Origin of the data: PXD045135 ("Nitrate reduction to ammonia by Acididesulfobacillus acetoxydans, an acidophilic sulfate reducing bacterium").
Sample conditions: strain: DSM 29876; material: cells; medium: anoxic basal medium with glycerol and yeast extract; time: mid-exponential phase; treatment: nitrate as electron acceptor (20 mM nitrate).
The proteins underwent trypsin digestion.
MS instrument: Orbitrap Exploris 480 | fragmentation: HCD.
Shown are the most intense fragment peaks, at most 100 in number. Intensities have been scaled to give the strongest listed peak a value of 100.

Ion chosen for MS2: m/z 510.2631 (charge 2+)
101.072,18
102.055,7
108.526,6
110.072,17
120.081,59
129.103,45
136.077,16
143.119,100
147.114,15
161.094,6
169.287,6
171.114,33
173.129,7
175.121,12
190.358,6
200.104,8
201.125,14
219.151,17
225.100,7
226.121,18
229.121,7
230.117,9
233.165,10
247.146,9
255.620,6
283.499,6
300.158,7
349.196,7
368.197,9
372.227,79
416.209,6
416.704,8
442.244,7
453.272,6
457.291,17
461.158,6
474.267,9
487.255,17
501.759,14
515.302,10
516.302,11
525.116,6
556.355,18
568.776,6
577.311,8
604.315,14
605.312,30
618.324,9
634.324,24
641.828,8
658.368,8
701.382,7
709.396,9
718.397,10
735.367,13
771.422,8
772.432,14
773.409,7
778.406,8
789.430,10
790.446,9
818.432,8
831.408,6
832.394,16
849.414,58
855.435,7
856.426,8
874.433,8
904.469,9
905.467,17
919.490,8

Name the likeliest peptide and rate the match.
AVNTFDPQK (confidence 0.99)

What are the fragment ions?
m/z 147.114: y1+
m/z 372.227: y3+
m/z 487.255: y4+
m/z 634.324: y5+
m/z 735.367: y6+
m/z 849.414: y7+
m/z 171.114: b2+
m/z 129.103: y1-H2O+
m/z 831.408: y7-H2O+
m/z 832.394: y7-NH3+
m/z 416.209: y7-H2O++
m/z 416.704: y7-NH3++
m/z 368.197: b4-H2O+
m/z 143.119: a2+
m/z 501.759: precursor-NH3++
m/z 226.121: internal-PQ
m/z 101.072: imm Q
m/z 120.081: imm F

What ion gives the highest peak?
The peak at m/z 143.119 is the ion a2+, which here means the first 2 residues (AV), charge 1+, minus CO.

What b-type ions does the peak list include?
b2.